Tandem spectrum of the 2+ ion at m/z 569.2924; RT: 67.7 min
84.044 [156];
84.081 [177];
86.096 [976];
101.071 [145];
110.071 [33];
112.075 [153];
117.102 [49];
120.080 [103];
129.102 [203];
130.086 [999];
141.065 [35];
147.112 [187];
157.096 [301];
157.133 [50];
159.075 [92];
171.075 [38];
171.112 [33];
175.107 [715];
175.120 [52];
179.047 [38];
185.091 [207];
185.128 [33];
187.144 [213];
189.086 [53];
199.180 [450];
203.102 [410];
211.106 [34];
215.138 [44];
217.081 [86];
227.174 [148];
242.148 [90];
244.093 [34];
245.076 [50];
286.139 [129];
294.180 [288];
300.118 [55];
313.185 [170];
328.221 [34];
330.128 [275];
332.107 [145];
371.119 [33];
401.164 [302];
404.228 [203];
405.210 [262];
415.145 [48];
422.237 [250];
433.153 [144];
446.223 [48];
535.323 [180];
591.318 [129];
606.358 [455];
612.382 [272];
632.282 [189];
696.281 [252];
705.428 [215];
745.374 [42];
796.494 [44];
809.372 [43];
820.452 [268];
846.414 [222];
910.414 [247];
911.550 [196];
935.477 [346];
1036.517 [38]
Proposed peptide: TTDDVAIQFK 99%
Mods: none | Chemical formula: C50H80N12O18 | Calculated monoisotopic mass: 1136.5714 Da | Mass error: -1.0 ppm | Intensity explained: 70% | Backbone bonds with an ion: 9 of 9 | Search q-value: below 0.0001 | Residues whose order the peaks leave open: none
Marked peaks: immonium Q-NH3 84.044; immonium K-NH3 84.081; immonium L/I 86.096; immonium Q 101.071; immonium F 120.080; y1-H2O 129.102; y1-NH3 130.086; y1 147.112; internal AI-CO 157.133; internal VA 171.112; a2 175.107; b2-H2O 185.091; internal AI 185.128; internal TD-CO 189.086; b2 203.102; internal TD 217.081; internal IQ 242.148; internal DVA 286.139; y2 294.180; b3-H2O 300.118; internal AIQ 313.185; internal DDV 330.128; internal TDD 332.107; internal DDVA 401.164; y3-H2O 404.228; y3-NH3 405.210; b4-H2O 415.145; y3 422.237; b4 433.153; y4 535.323; y5 606.358; y6 705.428; y7 820.452; y8 935.477; y9 1036.517
Likely interfering peptide: LITLGEDM(+15.99)TK (2+), giving b2 227.174; b3 328.221; y6 696.281; y7 809.372; y8 910.414

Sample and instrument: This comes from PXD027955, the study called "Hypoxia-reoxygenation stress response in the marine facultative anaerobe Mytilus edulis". This sample is of Mytilus edulis origin. Protease used: trypsin. Instrument | Q Exactive.